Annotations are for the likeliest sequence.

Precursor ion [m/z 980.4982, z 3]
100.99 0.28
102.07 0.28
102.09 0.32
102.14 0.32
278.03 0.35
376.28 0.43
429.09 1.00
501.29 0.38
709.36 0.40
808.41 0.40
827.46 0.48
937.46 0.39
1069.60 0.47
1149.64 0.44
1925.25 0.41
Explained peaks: 376.28 [y1 +K[+229.1629]] | 808.41 [y5] | 937.46 [y6 +E] | 501.29 [b3 +[+229.1629]-GVD] | 827.46 [b6 +PTQ] | 1069.60 [b8 +IE]
Peptide call: [+229.1629]-GVDPTQIEYQGMIEIVEEGDMK[+229.1629]
Match probability: 60%
Other contenders: anything else, 40%

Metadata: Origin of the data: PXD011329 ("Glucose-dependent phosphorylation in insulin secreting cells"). Sample origin: Rattus norvegicus. Sample details: strain: INS-1E; material: cell lysate; medium: Krebs-Ringer bicarbonate HEPES buffer; multiplexed conditions: high glucose 16.7 mM and low glucose 2.5 mM at 5, 30 and 60 min. The enzyme used for digestion was trypsin. Acquisition instrument: LTQ Orbitrap Elite.